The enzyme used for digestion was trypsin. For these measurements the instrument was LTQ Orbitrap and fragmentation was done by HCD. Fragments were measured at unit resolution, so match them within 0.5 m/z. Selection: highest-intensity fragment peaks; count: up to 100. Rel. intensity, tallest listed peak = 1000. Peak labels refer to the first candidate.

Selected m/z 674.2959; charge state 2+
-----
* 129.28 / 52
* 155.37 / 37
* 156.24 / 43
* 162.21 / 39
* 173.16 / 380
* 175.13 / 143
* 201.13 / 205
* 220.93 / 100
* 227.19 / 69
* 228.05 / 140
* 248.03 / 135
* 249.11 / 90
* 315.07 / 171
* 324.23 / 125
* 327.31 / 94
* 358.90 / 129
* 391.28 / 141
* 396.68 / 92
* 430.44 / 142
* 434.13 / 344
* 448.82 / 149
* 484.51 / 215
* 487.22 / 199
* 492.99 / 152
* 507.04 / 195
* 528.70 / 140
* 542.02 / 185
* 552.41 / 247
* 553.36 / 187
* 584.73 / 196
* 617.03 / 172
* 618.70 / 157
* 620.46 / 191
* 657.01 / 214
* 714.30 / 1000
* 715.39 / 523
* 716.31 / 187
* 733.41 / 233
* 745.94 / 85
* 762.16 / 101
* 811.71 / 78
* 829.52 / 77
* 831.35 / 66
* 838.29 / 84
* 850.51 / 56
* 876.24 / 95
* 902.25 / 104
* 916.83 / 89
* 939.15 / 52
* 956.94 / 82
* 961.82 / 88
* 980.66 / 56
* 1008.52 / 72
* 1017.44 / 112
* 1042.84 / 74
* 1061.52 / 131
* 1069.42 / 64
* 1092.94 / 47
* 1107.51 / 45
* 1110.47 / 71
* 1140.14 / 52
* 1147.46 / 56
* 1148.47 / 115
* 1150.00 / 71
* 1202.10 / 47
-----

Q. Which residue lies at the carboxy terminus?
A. Arginine, written R.

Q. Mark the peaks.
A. y1 +R = 175.13, y3 +SE = 391.28, y6 +PPE = 714.30, y7 +D = 829.52, y10 +SC[Carbamidomethyl]A = 1147.46, b2 +SL = 201.13, a2 = 173.16, y6 isotope = 715.39

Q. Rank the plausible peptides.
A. SLSC[Carbamidomethyl]ADPPESER [99%]

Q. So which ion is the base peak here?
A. m/z 714.30 is assigned as y6, that is, the last 6 residues (PPESER), charge 1+.

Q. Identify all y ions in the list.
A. y1, y3, y6, y7 and y10.

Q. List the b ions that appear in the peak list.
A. b2.

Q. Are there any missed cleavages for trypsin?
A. There are none.